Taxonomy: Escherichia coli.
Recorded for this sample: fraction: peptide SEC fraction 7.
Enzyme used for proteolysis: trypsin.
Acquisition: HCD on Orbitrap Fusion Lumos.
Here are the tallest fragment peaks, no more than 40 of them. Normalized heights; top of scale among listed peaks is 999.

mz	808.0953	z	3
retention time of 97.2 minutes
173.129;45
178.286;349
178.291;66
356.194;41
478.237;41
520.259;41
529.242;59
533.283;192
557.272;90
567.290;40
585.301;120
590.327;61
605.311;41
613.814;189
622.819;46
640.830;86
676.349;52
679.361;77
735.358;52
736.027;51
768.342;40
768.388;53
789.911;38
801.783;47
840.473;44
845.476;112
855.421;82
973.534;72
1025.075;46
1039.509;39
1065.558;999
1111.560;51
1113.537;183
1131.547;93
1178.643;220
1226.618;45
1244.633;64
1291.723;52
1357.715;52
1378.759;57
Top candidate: QGAVSAAPFGSASILPISWMYIR
Est. probability: 90%
Also possible: none in contention
Elemental formula: C112H172N28O30S
Theoretical neutral mass: 2421.2515 Da
Precursor error: +5.2 ppm
Protein's organism: Escherichia coli
Residues the ladder does not order: Q1-V4, S5-A7, P8-A12, P16-I17, W19-R23
Peak labels: y_5 (768.388) | y_6 (855.421) | y_8 (1065.558) | y_8^2 (533.283) | y_9 (1178.643) | y_10 (1291.723) | y_11 (1378.759) | b_4 (356.194) | b_7 (585.301) | b_13 (1131.547) | b_14 (1244.633) | b_15 (1357.715) | b_7-18 (567.290) | b_13-18 (1113.537) | b_14-18 (1226.618)